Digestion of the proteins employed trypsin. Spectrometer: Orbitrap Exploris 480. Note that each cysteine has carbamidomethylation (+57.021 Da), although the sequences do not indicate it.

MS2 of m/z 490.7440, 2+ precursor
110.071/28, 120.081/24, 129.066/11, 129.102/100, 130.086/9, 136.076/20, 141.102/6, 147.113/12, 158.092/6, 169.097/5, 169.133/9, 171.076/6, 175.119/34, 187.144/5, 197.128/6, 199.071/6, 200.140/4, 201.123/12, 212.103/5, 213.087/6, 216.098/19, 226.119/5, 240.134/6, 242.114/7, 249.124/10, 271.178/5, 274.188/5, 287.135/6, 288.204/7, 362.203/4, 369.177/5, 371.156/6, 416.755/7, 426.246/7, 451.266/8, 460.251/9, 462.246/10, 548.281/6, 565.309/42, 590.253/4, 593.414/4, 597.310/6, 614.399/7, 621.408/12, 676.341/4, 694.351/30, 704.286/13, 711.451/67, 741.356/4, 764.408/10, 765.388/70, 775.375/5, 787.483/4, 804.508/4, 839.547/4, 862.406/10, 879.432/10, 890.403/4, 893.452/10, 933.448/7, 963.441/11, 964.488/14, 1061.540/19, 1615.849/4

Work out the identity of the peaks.
175.12 y1 +R
288.20 y2 +L
451.27 y3 +Y
565.31 y4 +N
694.35 y5 +E
765.39 y6 +A
879.43 y7 +N
216.10 b2 +TN
287.14 b3 +A
158.09 y1-NH3
271.18 y2-NH3
548.28 y4-NH3
676.34 y5-H2O
862.41 y7-NH3
199.07 b2-NH3
136.08 imm Y

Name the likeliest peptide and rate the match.
TNAENYLR
ID confidence: 99%